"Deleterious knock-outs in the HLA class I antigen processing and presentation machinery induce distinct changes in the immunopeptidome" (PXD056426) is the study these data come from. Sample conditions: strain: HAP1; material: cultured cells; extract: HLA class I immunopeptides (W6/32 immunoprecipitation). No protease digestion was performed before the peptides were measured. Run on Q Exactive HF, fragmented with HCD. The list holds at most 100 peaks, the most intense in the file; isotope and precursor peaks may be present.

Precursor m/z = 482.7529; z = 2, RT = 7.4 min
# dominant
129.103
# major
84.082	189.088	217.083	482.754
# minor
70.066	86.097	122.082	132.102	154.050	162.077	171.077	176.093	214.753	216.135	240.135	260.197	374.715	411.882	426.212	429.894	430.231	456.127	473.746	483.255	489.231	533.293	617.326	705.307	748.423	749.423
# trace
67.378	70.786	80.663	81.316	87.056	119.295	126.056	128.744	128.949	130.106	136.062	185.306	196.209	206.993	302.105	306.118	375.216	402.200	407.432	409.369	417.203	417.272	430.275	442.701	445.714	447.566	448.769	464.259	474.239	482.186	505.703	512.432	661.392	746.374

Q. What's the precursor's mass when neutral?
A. Evaluating 2 × (m/z − 1.00728) gives 963.491 Da.

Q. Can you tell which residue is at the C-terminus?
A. The residue is leucine or isoleucine (L/I).

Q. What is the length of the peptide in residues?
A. Peptide length = 9 residues.

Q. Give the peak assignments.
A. 132.102 (y1 +L); 260.197 (y2 +K); 533.293 (y5 +SGE); 661.392 (y6 +K); 748.423 (y7 +S); 374.715 (y7^2+); 217.083 (b2 +SE); 705.307 (b7); 417.203 (b8^2+ +K); 430.231 (y8-18^2+); 189.088 (a2); 473.746 (precursor-18^2+); 474.239 (precursor-17^2+); 482.754 (precursor^2+); 402.200 (int KSGE); 84.082 (imm. K-17); 86.097 (imm. L/I); 375.216 (y7^2+ M+1); 483.255 (precursor^2+ M+1); 749.423 (y7 M+1)

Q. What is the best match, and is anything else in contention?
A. SESKSGEKL (almost certain)

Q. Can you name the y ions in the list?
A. y1, y2, y5, y6 and y7.